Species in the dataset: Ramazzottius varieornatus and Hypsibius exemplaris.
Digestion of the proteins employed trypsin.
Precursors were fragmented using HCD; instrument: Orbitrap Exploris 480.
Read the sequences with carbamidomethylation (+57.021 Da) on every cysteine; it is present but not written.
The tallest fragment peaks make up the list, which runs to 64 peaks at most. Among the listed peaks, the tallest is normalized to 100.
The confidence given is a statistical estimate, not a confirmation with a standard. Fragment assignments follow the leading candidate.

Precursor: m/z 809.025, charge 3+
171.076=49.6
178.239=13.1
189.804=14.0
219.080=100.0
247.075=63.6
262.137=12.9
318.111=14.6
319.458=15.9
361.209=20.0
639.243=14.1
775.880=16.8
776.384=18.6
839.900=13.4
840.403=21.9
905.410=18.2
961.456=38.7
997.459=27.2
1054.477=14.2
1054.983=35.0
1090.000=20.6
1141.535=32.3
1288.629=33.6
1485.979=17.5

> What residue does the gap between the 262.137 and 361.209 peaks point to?
A residue mass of 99.068, that of valine (V), matches the observed gap of 99.072.

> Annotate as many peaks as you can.
y2 at 262.137; y3 at 361.209; y7 at 776.384; y8 at 905.410; y10 at 1141.535; y11 at 1288.629; y13++ at 775.880; y14++ at 839.900; y17++ at 961.456; y19++ at 1054.477; y20++ at 1090.000; b2 at 247.075; b3 at 318.111; a2 at 219.080; y14++ isotope at 840.403; y19++ isotope at 1054.983

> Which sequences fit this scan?
DMADAGADQYVFHVEATQDVDK, 99%

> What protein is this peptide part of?
Ribulose-phosphate 3-epimerase (RvY_09845-1, A0A1D1VAS4, Ramazzottius varieornatus), residues 89 to 110.

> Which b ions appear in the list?
b2 and b3.

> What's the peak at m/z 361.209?
m/z 361.209 is assigned as y3, that is, the last 3 residues (VDK), charge 1+.

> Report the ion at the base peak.
The signal at m/z 219.080 is annotated a2: the first 2 residues (DM), charge 1+, minus CO.